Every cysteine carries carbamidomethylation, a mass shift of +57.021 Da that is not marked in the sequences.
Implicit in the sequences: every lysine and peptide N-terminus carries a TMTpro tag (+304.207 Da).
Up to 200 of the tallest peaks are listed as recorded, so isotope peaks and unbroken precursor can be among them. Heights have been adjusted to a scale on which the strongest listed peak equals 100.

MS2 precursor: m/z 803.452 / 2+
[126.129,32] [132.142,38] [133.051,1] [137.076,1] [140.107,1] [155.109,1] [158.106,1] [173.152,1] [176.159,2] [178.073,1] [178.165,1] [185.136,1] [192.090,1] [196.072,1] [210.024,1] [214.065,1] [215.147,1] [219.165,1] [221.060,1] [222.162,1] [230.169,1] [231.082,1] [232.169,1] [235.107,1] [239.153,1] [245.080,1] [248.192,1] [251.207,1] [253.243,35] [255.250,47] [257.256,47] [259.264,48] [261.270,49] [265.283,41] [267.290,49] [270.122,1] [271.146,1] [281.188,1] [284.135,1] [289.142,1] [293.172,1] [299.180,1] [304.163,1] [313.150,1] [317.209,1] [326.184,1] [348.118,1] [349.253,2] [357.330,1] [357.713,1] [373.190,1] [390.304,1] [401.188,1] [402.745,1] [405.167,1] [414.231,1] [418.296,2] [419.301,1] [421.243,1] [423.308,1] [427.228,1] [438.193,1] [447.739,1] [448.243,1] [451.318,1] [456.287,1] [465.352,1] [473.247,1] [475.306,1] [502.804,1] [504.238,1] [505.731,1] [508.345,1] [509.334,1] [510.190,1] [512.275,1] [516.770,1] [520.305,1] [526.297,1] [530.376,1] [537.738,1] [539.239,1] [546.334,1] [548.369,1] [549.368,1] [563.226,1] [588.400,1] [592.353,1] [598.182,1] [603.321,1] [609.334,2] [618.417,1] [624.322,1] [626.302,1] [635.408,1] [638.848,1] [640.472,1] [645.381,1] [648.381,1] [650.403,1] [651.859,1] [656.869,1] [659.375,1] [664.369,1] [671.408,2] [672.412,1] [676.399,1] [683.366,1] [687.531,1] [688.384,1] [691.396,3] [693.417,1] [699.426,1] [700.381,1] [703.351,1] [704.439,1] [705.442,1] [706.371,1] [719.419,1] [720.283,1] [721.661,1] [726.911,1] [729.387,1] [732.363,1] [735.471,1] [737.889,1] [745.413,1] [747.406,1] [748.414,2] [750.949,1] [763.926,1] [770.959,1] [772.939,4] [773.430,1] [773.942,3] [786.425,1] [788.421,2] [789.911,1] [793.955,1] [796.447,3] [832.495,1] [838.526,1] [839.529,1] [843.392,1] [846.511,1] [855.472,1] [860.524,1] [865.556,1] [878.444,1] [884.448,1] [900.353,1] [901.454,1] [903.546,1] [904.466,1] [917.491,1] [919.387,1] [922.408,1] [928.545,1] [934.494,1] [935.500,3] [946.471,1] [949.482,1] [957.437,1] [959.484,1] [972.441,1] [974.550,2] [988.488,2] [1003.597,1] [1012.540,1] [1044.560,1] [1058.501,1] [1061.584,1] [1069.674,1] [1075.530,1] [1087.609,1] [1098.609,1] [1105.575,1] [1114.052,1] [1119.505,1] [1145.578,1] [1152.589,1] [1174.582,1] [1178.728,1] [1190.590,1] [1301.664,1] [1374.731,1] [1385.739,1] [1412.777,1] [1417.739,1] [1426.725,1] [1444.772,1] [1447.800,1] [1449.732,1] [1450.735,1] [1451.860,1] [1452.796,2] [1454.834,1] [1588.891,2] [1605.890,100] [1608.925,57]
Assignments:
451.32: y1
508.35: y2
671.41: y3
786.43: y4
901.45: y5
988.49: y6
1075.53: y7
418.30: b1
618.42: b3
935.50: b6
884.45: y5-NH3
1058.50: y7-NH3
917.49: b6-H2O
390.30: a1
1605.89: parent
126.13: reporter
132.14: reporter
419.30: b1 iso1
672.41: y3 iso1
Peptide candidates:
1) ILSSDDYGK - 90%
Modifications: only the fixed ones; Molecular formula: C59[13C]14H118N12[15N]4O23; Precursor neutral mass: 1604.889 Da

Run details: In terms of species, the sample is from Cricetulus griseus. Sample conditions: run type: fraction series; strain: CHO-K1 GS; material: cells; extract: tryptic peptides, high pH reversed-phase fraction; fraction: fraction 2. Cleavage enzyme: trypsin. Instrument | timsTOF Pro.